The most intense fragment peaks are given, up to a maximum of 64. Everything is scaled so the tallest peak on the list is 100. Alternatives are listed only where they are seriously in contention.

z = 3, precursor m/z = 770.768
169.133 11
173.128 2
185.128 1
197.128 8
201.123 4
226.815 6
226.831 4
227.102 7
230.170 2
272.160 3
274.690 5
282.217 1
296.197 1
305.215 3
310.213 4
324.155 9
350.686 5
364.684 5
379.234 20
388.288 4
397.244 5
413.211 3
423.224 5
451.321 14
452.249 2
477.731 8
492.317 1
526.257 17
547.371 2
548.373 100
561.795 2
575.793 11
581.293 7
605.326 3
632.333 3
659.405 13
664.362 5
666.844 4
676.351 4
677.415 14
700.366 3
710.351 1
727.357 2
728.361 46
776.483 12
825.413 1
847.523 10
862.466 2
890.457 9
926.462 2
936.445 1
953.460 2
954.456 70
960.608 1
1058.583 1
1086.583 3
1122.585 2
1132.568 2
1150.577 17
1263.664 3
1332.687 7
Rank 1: (+304.21)-M(+15.99)EFPEPVISIAVEPK(+304.21)
Estimated confidence: almost certain, 99%
Alternatives: none
PTMs: a TMTpro tag on the N-terminus, oxidation on M1 and a TMTpro tag on K15; Intensity explained: 78%; Bonds covered: 13 of 14; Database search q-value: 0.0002; Neutral mass: 2309.282 Da
Fragment matches: 548.37 (y2+); 954.46 (b5+); 728.36 (b3+); 1150.58 (b7+); 451.32 (y1+); 677.42 (y3+); 659.41 (y3-H2O+); 776.48 (y4+); 169.13 (internal-PV-CO); 847.52 (y5+); 890.46 (b5-CH4SO+); 324.16 (internal-PEP); 197.13 (internal-PV); 227.10 (internal-PE); 1332.69 (b9-H2O+); 581.29 (b2+); 274.69 (y2++); 397.24 (internal-PVIS); 423.22 (internal-PEPV); 664.36 (b3-CH4SO+); 201.12 (internal-IS); 310.21 (internal-PVI); 1086.58 (b7-CH4SO+); 700.37 (a3+); 1263.66 (b8+); 305.22 (cleaved tag); 272.16 (internal-SIA); 1122.59 (a7+); 173.13 (internal-IS-CO); 926.46 (a5+); 452.25 (b1+); 1132.57 (b7-H2O+); 185.13 (internal-IA); 710.35 (b3-H2O+); 960.61 (y6+); 825.41 (b4+); 936.45 (b5-H2O+)

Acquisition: The proteins were cleaved with trypsin. The data come from Orbitrap Fusion Lumos.